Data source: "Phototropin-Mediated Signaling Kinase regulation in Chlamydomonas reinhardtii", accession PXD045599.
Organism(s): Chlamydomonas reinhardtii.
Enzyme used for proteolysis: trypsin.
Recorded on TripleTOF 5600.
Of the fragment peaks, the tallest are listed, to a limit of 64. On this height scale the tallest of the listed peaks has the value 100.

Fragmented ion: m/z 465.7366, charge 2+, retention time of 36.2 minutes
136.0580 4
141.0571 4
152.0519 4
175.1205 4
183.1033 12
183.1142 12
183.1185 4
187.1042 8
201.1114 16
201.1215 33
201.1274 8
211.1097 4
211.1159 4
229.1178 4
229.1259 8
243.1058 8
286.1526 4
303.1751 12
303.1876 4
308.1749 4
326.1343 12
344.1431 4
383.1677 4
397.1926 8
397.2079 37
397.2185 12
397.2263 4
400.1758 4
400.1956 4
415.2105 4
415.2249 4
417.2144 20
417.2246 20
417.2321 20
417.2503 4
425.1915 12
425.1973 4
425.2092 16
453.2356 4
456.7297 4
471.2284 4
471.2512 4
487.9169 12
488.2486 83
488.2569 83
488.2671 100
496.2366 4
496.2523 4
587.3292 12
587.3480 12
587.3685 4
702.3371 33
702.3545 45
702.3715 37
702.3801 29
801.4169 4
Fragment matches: 175.12 (y1); 303.18 (y3); 417.22 (y4); 488.26 (y5); 587.33 (y6); 702.35 (y7); 801.42 (y8); 229.12 (b2); 344.14 (b3); 229.13 (y2-NH3); 286.15 (y3-NH3); 400.20 (y4-NH3); 471.23 (y5-NH3); 211.11 (b2-H2O); 326.13 (b3-H2O); 425.20 (b4-H2O); 496.24 (b5-H2O); 201.12 (a2); 456.73 (precursor-H2O²⁺)
Proposed peptide: EVDVANGAR
Conf.: 99%
Chemical formula: C37H63N13O15
Precursor mass error: +2.1 ppm
Cleavages seen: 7 of 8
Species: Chlamydomonas reinhardtii